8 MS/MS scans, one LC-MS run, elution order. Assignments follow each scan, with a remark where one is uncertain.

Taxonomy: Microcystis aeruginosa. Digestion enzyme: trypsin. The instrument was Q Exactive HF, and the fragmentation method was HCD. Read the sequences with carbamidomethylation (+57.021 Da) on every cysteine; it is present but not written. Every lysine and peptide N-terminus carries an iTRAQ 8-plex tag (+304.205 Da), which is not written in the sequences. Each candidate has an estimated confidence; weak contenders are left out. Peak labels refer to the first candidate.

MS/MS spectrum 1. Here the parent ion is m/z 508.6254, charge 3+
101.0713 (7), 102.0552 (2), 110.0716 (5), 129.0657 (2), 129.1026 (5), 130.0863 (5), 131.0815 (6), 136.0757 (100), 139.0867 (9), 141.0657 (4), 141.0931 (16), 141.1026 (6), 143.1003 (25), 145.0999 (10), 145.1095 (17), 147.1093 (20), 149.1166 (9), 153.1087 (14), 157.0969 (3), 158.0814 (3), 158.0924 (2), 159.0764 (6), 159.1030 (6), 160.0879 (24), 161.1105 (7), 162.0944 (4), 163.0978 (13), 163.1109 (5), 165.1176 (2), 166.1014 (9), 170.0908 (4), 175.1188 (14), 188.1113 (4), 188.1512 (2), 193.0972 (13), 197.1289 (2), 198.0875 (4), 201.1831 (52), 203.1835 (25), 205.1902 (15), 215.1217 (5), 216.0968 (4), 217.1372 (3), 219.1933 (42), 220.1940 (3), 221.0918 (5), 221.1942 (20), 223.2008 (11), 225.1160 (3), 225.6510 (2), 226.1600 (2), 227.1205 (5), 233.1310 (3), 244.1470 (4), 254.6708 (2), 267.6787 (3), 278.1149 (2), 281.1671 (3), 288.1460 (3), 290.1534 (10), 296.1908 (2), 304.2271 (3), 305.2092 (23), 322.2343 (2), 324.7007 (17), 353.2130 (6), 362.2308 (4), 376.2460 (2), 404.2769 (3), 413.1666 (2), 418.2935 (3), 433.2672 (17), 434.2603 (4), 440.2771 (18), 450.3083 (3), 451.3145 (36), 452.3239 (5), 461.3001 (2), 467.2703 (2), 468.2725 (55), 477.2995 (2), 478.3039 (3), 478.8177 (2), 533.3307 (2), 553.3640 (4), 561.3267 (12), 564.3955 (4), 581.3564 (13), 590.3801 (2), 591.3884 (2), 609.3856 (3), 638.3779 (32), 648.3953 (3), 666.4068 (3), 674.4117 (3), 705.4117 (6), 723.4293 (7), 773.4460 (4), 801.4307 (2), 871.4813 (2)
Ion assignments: y(1)+ +K (451.3145); y(1)++ (226.1600); y(2)++ +G (254.6708); y(3)+ +T (609.3856); y(4)+ +G (666.4068); y(5)+ +G (723.4293); b(1)+ +Y (468.2725); b(2)+ +I (581.3564); b(3)+ +G (638.3779); b(4)+ +Y (801.4307); y(3)-H2O++ (296.1908); y(4)-H2O+ (648.3953); y(4)-H2O++ (324.7007); y(5)-H2O+ (705.4117); y(5)-H2O++ (353.2130); a(1)+ (440.2771); a(2)+ (553.3640); a(4)+ (773.4460); int. GGT-H2O (198.0875); int. GGT (216.0968); immonium Y (136.0757); cleaved tag (305.2092)
Peptide call: YIGYGGTGK [high, 98%]
Theoretical neutral mass: 1522.8605 Da

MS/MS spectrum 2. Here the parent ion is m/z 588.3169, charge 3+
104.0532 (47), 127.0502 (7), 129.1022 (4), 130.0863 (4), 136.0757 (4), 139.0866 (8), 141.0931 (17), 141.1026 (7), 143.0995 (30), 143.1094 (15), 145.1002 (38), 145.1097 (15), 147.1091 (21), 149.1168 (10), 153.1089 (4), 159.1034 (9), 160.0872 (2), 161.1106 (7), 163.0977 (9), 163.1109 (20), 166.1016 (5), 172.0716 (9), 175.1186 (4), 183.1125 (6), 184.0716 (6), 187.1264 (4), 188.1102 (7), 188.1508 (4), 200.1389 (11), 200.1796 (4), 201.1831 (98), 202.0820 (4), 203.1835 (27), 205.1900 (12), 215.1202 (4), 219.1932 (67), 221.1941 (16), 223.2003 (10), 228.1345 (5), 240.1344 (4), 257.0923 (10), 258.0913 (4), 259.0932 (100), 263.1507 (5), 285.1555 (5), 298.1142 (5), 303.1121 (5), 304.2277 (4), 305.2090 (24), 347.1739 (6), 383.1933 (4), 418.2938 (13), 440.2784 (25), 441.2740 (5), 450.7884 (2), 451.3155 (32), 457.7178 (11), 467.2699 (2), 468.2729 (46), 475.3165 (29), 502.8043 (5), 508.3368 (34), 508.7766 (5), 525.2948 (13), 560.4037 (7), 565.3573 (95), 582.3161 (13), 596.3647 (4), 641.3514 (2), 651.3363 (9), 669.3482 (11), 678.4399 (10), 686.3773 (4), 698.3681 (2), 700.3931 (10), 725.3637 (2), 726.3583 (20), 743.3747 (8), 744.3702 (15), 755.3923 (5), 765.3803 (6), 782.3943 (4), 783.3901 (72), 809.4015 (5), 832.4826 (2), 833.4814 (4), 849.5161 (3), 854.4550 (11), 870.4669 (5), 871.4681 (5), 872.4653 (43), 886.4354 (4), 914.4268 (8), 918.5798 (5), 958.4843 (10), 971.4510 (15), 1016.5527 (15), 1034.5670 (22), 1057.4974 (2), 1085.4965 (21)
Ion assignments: y(1)+ +K (451.3155); y(2)+ +G (508.3368); y(3)+ +G (565.3573); y(4)+ +L (678.4399); b(1)+ +Y (468.2729); b(2)+ +G (525.2948); b(3)+ +G (582.3161); b(4)+ +S (669.3482); b(5)+ +N (783.3901); b(6)+ +M (914.4268); b(7)+ +G (971.4510); b(8)+ +N (1085.4965); y(6)-NH3+ (832.4826); b(4)-H2O+ (651.3363); b(5)-H2O+ (765.3803); a(1)+ (440.2784); a(4)+ (641.3514); a(5)+ (755.3923); a(6)+ (886.4354); a(8)+ (1057.4974); int. GGS-H2O (184.0716); int. GGS (202.0820); int. LGG (228.1345); int. GNL (285.1555); int. NMG (303.1121); immonium M (104.0532); immonium Y (136.0757); cleaved tag (305.2090)
Peptide call: YGGSNMGNLGGK [high, 99%]
Theoretical neutral mass: 1761.9293 Da

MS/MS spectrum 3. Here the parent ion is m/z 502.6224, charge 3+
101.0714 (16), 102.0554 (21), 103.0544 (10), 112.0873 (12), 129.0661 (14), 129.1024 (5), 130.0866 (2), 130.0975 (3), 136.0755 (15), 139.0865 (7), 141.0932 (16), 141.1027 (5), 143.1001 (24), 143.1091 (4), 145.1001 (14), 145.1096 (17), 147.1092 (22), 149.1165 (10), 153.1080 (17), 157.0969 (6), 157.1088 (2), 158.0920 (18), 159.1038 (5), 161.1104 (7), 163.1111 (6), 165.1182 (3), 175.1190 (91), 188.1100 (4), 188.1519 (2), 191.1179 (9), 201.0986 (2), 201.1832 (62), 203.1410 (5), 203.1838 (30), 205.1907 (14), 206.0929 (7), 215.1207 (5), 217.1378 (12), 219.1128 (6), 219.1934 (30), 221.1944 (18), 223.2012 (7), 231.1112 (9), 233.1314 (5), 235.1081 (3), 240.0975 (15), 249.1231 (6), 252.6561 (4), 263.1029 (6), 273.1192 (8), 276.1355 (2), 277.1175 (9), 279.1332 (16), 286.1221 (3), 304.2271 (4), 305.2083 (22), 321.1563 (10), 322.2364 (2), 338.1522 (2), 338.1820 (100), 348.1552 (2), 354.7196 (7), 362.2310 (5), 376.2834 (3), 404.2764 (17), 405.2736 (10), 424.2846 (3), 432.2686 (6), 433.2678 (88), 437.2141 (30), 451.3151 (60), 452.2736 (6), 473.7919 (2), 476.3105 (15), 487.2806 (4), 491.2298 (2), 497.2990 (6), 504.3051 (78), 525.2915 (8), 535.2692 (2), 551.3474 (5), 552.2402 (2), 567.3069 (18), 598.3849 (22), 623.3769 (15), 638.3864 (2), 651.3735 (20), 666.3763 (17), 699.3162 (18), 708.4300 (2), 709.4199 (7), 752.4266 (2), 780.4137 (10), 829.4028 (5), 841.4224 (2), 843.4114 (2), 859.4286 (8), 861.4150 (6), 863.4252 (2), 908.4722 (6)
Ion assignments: y(1)+ +K (451.3151); y(2)+ +F (598.3849); b(1)+ +Q (433.2678); b(2)+ +A (504.3051); b(3)+ +F (651.3735); b(4)+ +E (780.4137); b(5)+ +Q (908.4722); y(3)-H2O+ (708.4300); y(3)-NH3+ (709.4199); b(2)-NH3+ (487.2806); a(1)+ (405.2736); a(2)+ (476.3105); a(3)+ (623.3769); int. AFE (348.1552); int. FEQF (552.2402); immonium Q (101.0714); immonium E (102.0554); cleaved tag (305.2083)
Peptide call: QAFEQFK [fairly high, 90%]
Theoretical neutral mass: 1504.8499 Da

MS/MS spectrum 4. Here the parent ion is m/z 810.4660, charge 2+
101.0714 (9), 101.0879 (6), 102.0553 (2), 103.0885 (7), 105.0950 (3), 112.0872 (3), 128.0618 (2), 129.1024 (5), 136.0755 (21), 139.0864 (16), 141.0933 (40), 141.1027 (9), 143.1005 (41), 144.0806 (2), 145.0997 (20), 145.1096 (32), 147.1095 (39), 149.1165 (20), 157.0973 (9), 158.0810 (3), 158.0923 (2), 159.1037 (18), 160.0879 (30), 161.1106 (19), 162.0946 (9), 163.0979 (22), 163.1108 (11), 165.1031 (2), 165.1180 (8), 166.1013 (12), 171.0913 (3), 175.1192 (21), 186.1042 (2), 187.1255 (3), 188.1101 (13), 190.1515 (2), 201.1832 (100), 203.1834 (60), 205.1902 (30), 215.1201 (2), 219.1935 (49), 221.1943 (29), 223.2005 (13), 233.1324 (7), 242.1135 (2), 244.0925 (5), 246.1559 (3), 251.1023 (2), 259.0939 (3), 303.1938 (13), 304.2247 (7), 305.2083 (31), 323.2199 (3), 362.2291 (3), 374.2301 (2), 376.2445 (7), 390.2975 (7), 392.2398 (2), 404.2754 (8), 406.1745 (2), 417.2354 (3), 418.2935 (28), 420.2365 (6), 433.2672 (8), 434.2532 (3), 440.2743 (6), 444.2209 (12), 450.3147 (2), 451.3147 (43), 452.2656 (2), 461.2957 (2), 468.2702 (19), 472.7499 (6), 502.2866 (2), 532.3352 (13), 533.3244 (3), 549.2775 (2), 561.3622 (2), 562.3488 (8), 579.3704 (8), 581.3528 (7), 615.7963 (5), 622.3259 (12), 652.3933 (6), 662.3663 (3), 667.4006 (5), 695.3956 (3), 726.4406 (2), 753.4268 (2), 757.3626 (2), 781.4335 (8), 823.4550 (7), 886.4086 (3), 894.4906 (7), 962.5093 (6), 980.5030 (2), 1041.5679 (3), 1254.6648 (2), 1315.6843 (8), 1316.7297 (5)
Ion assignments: y(1)+ +K (451.3147); y(2)+ +Q (579.3704); y(3)+ +F (726.4406); b(1)+ +L (418.2935); b(2)+ +N (532.3352); b(3)+ +Y (695.3956); b(4)+ +Q (823.4550); b(5)+ +A (894.4906); b(6)+ +F (1041.5679); y(2)-H2O+ (561.3622); y(2)-NH3+ (562.3488); a(1)+ (390.2975); a(3)+ (667.4006); immonium Q (101.0714); immonium Y (136.0755); cleaved tag (305.2083)
Peptide call: LNYQAFQK [fairly high, 90%]
Theoretical neutral mass: 1618.9293 Da

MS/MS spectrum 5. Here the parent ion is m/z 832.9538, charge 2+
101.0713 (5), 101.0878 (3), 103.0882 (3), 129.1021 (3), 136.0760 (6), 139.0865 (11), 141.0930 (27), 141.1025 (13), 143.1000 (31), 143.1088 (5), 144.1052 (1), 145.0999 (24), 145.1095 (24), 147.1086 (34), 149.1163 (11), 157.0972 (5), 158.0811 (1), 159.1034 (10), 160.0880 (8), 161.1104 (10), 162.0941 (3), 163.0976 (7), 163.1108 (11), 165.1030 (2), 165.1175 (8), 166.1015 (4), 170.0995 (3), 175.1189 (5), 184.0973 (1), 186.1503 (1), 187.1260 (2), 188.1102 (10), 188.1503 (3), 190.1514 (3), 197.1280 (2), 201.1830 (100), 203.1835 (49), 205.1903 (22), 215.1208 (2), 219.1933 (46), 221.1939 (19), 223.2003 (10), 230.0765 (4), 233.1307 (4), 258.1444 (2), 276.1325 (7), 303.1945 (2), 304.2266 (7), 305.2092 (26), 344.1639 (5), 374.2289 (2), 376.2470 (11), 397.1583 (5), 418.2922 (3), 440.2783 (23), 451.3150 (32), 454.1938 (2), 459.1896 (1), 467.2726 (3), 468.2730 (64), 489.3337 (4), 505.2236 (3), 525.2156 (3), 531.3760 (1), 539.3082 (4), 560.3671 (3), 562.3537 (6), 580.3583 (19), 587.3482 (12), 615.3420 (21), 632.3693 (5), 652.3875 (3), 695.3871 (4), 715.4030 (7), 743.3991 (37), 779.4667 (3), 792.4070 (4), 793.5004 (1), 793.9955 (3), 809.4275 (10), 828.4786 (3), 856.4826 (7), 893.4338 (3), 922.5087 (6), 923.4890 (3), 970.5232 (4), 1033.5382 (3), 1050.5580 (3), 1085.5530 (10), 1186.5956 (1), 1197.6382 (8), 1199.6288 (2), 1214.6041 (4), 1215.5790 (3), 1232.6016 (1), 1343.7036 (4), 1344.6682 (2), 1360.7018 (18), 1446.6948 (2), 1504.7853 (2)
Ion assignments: y(1)+ +K (451.3150); y(2)+ +E (580.3583); y(3)+ +D (695.3871); y(4)+ +N (809.4275); y(5)+ +I (922.5087); y(6)+ +Q (1050.5580); y(7)+ +F (1197.6382); b(1)+ +Y (468.2730); b(2)+ +F (615.3420); b(3)+ +Q (743.3991); b(4)+ +I (856.4826); b(5)+ +N (970.5232); b(6)+ +D (1085.5530); b(7)+ +E (1214.6041); y(2)-H2O+ (562.3537); y(4)-NH3+ (792.4070); y(6)-NH3+ (1033.5382); a(1)+ (440.2783); a(2)+ (587.3482); a(3)+ (715.4030); a(7)+ (1186.5956); immonium Q (101.0713); immonium Y (136.0760); cleaved tag (305.2092)
Peptide call: YFQINDEK [high, 98%]
Theoretical neutral mass: 1663.9031 Da

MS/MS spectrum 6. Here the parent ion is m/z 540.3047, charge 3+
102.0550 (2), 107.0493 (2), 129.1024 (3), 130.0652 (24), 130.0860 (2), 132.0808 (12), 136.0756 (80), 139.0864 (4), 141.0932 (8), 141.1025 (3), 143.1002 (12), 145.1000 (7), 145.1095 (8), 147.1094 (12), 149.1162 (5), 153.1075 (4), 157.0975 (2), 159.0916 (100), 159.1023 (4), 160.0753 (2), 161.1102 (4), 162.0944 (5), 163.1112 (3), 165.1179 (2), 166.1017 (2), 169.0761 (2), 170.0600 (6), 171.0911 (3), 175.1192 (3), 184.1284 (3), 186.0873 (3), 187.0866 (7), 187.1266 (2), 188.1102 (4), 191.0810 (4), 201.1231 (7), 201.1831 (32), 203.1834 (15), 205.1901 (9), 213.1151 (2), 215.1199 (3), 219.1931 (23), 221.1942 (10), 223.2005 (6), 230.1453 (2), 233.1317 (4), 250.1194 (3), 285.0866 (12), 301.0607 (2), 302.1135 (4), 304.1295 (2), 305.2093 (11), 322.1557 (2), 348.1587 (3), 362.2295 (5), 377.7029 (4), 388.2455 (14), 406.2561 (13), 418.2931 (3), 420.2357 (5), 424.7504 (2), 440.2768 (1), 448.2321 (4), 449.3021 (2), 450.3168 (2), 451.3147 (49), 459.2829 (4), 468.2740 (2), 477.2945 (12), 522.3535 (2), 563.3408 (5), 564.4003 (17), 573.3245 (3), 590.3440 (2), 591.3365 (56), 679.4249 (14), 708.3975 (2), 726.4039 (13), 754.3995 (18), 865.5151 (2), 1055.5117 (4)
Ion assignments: y(1)+ +K (451.3147); y(2)+ +L (564.4003); y(3)+ +D (679.4249); b(1)+ +T (406.2561); b(2)+ +A (477.2945); b(3)+ +N (591.3365); b(4)+ +Y (754.3995); b(6)+ +WD (1055.5117); b(2)-H2O+ (459.2829); b(3)-H2O+ (573.3245); a(2)+ (449.3021); a(3)+ (563.3408); a(4)+ (726.4039); int. AN (186.0873); int. WD (302.1135); immonium Y (136.0756); immonium W (159.0916); cleaved tag (305.2093)
Peptide call: TANYWDLK [high, 98%]
Theoretical neutral mass: 1617.8976 Da

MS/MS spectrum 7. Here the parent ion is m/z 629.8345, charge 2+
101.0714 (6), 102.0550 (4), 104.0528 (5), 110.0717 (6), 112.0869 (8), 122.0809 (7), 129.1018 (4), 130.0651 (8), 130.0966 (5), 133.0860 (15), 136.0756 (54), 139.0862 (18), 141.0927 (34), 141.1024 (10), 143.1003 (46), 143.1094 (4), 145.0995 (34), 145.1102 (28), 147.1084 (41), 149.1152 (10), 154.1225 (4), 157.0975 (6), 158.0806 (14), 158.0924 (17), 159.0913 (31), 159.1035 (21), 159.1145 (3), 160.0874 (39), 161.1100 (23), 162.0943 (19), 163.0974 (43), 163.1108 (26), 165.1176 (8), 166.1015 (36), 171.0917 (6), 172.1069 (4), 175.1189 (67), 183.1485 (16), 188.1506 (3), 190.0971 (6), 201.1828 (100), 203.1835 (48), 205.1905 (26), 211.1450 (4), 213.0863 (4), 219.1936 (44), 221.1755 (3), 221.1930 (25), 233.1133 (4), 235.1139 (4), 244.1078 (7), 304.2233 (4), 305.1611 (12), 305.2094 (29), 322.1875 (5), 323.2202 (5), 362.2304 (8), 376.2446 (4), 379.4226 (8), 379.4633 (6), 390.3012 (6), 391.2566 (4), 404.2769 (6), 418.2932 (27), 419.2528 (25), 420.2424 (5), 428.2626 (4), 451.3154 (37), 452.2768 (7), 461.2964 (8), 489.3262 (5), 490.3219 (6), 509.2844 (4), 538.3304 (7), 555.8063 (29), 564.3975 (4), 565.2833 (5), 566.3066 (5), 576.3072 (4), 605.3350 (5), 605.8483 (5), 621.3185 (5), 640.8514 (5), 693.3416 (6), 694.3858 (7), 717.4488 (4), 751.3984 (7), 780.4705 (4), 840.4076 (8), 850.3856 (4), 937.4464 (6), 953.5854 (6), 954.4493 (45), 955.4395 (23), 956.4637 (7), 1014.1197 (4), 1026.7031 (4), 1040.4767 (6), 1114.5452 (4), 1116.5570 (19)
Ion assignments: y(1)+ +R (175.1189); y(2)+ +F (322.1875); y(4)+ +GW (565.2833); y(5)+ +Q (693.3416); y(6)+ +F (840.4076); b(1)+ +N (419.2528); b(3)+ +FQ (694.3858); b(4)+ +G (751.3984); y(1)-NH3+ (158.0924); y(2)-NH3+ (305.1611); a(1)+ (391.2566); a(2)+ (538.3304); precursor-NH3++ (621.3185); immonium Q (101.0714); immonium R-NH3 (112.0869); immonium W (159.0913); cleaved tag (305.2094)
Peptide call: NFQGWFR [medium, 80%]

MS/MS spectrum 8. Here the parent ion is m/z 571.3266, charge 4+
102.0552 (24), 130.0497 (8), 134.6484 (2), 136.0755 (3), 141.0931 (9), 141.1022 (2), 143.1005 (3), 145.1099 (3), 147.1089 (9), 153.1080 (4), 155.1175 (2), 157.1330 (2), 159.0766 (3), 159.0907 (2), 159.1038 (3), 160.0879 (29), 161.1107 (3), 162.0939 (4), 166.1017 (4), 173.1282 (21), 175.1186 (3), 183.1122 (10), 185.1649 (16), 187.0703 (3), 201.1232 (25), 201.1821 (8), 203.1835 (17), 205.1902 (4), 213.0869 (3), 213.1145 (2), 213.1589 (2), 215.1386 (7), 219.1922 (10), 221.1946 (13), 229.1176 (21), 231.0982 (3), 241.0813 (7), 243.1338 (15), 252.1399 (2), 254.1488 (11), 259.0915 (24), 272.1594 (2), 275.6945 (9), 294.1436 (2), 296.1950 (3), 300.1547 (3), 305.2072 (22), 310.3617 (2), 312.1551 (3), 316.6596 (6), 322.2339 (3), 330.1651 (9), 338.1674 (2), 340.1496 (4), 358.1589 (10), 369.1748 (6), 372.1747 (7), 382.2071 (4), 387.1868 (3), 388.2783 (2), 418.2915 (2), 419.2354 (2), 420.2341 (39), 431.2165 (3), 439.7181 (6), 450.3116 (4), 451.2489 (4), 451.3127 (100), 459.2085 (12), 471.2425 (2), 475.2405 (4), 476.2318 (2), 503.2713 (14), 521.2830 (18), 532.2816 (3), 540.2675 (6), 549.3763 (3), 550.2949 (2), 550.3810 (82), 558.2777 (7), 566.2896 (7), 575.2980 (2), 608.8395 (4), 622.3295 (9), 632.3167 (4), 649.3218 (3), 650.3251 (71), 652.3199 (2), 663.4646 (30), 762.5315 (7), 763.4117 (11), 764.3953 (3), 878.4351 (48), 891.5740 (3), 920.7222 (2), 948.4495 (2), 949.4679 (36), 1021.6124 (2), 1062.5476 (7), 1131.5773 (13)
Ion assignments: y(1)+ +K (451.3127); y(2)+ +V (550.3810); y(2)++ (275.6945); y(3)+ +I (663.4646); y(4)+ +V (762.5315); y(5)+ +E (891.5740); b(1)+ +D (420.2341); b(2)+ +T (521.2830); b(3)+ +E (650.3251); b(4)+ +L (763.4117); b(5)+ +D (878.4351); b(6)+ +A (949.4679); b(7)+ +L (1062.5476); b(2)-H2O+ (503.2713); b(3)-H2O+ (632.3167); b(8)-H2O+ (1131.5773); a(3)+ (622.3295); int. DA-CO (159.0766); int. LS-CO (173.1282); int. LS-H2O (183.1122); int. VI-CO (185.1649); int. DA (187.0703); int. LS (201.1232); int. VI (213.1589); int. EL-CO (215.1386); int. LD (229.1176); int. EE-H2O (241.0813); int. EL (243.1338); int. ALS-H2O (254.1488); int. EE (259.0915); int. ALS (272.1594); int. LDA (300.1547); int. SLE-H2O (312.1551); int. SLE (330.1651); int. ELD-H2O (340.1496); int. ELD (358.1589); int. LEE (372.1747); int. DALS (387.1868); int. LEEV (471.2425); immonium E (102.0552); cleaved tag (305.2072)
Peptide call: DTELDALSLEEVIVK [high, 99%]
Theoretical neutral mass: 2281.2878 Da